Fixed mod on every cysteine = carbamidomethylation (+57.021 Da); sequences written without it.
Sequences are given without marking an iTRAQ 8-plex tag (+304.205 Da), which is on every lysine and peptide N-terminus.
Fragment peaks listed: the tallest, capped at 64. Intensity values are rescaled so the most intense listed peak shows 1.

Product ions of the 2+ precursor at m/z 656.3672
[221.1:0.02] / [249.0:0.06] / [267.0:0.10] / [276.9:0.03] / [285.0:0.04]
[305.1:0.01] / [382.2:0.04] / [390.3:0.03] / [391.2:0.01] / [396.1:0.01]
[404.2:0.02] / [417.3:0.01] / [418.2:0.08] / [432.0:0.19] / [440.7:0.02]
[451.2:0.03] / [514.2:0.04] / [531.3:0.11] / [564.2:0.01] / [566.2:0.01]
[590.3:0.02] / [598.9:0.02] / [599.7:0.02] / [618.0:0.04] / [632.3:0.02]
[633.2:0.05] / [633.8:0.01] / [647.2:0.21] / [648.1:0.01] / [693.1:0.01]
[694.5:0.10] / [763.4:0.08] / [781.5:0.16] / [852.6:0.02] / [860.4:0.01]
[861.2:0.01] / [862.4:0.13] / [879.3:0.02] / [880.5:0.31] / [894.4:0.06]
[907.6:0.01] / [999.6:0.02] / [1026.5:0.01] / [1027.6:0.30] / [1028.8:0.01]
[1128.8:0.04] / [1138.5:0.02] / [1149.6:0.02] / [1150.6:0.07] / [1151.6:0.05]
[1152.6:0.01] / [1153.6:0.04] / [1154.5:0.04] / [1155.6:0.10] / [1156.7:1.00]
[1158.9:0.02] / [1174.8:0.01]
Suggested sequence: IIYSVFEH
Probability: 99%
Molecular formula: C56[13C]7H94N13[15N]O16 | Bonds covered: 6 of 7 | Protein match: Glycine--tRNA ligase 1, mitochondrial (GRS1, P38088) | Location: 539-546 | Observed mass: 1310.720 Da | Residues whose order the peaks leave open: I2-Y3
Peak identities:
y2: 285.0
y3: 432.0
y7: 894.4
b1: 418.2
b3: 694.5
b4: 781.5
b5: 880.5
b6: 1027.6
b7: 1156.7
y2-H2O: 267.0
b4-H2O: 763.4
b5-H2O: 862.4
a1: 390.3
b2 or y4: 531.3
precursor-H2O²⁺: 647.2

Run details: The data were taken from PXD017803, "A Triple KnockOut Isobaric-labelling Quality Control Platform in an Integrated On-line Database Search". The sample analysed here came from Saccharomyces cerevisiae. Proteolysis: trypsin. Note that fragmentation was by CID. MS2 resolution: low (0.5 m/z tolerance).